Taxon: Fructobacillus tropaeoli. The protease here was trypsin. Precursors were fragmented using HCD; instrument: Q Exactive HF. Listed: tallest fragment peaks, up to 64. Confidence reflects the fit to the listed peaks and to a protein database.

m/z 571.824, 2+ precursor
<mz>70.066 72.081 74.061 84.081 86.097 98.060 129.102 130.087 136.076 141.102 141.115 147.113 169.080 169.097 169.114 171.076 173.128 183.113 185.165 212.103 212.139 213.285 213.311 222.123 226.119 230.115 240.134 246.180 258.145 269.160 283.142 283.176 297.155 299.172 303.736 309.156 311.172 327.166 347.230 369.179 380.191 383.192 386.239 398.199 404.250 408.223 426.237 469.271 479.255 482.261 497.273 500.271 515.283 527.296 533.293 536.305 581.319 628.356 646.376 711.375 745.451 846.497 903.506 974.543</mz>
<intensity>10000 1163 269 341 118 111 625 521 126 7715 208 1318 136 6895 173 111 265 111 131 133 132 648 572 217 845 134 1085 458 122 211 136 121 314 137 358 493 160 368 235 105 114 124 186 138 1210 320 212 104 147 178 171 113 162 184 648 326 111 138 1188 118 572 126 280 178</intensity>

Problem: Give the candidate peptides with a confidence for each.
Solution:
* APAGTVLEGTVK 0.99

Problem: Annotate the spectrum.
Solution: 147.113 -> y1; 246.180 -> y2; 347.230 -> y3; 404.250 -> y4; 533.293 -> y5; 646.376 -> y6; 745.451 -> y7; 846.497 -> y8; 903.506 -> y9; 974.543 -> y10; 536.305 -> y11^2; 169.097 -> b2; 240.134 -> b3; 297.155 -> b4; 398.199 -> b5; 497.273 -> b6; 129.102 -> y1-H2O; 130.087 -> y1-NH3; 386.239 -> y4-H2O; 515.283 -> y5-H2O; 527.296 -> y11-H2O^2; 222.123 -> b3-H2O; 380.191 -> b5-H2O; 479.255 -> b6-H2O; 141.102 -> a2; 212.139 -> a3; 269.160 -> a4; 212.103 -> internal AGT-H2O; 226.119 -> internal PAG; 230.115 -> internal AGT; 258.145 -> internal GTV; 327.166 -> internal PAGT; 426.237 -> internal PAGTV; 70.066 -> immonium P; 72.081 -> immonium V; 74.061 -> immonium T; 84.081 -> immonium K-NH3; 86.097 -> immonium L/I

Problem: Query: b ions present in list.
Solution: b2, b3, b4, b5 and b6.

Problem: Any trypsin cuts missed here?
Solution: None present.

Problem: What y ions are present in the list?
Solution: y1, y2, y3, y4, y5, y6, y7, y8, y9, y10 and y11.